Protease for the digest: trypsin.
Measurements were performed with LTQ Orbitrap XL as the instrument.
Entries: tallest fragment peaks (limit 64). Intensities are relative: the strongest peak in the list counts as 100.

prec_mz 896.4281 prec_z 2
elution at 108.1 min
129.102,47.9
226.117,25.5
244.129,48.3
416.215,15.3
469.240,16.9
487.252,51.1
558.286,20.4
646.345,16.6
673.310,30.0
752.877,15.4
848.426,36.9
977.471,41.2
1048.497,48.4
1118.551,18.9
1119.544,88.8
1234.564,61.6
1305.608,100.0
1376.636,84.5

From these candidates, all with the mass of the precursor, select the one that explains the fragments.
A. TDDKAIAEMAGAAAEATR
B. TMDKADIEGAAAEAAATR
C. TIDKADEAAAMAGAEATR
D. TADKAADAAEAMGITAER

Candidate D.

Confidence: very high
Fragment assignments: 244.129: internal DK, 416.215: b4, 469.240: b5-H2O, 487.252: b5, 558.286: b6, 646.345: y6, 673.310: b7, 752.877: y15(2+), 848.426: y8, 977.471: y9, 1048.497: y10, 1119.544: y11, 1234.564: y12, 1305.608: y13, 1376.636: y14